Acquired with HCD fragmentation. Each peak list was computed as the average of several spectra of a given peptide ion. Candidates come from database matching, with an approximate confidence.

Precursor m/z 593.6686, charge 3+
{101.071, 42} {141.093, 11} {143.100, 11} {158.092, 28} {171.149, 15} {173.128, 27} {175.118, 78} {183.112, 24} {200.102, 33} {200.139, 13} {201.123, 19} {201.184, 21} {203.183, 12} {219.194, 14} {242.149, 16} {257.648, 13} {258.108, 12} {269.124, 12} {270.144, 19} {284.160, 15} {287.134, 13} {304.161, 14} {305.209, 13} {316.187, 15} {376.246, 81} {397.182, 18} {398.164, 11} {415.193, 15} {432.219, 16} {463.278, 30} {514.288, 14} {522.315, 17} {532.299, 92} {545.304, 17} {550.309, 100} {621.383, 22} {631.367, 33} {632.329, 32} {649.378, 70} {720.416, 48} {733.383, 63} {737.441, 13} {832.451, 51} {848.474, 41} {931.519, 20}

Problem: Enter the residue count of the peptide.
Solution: 14 residues.

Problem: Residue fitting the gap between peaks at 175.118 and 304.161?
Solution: The difference is 129.043, which corresponds to glutamate (E), residue mass 129.043.

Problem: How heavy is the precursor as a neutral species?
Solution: The calculation (m/z − 1.00728) × 3 returns 1777.984 Da.

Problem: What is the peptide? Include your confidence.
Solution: [iTRAQ8plex]-ASSVAQVVTSLQER [very strong]

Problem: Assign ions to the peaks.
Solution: Imm-Q 101.071, y1-NH3 158.092, int VT-CO 173.128, y1 175.118, int VT-H2O 183.112, int AQ 200.102, int VT 201.123, int LQ 242.149, int QE 258.108, y2-NH3 287.134, y2 304.161, cleaved tag 305.209, b1 376.246, y3-NH3 415.193, y3 432.219, b2 463.278, a3 522.315, b3-H2O 532.299, y4 545.304, b3 550.309, a4 621.383, b4-H2O 631.367, y5 632.329, b4 649.378, b5 720.416, y6 733.383, y7 832.451, b6 848.474, y8 931.519

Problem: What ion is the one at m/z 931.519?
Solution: The ion y8 accounts for m/z 931.519: the last 8 residues (VVTSLQER), charge 1+.

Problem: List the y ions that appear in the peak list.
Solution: y1, y2, y3, y4, y5, y6, y7 and y8.

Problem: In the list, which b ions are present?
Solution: b1, b2, b3, b4, b5 and b6.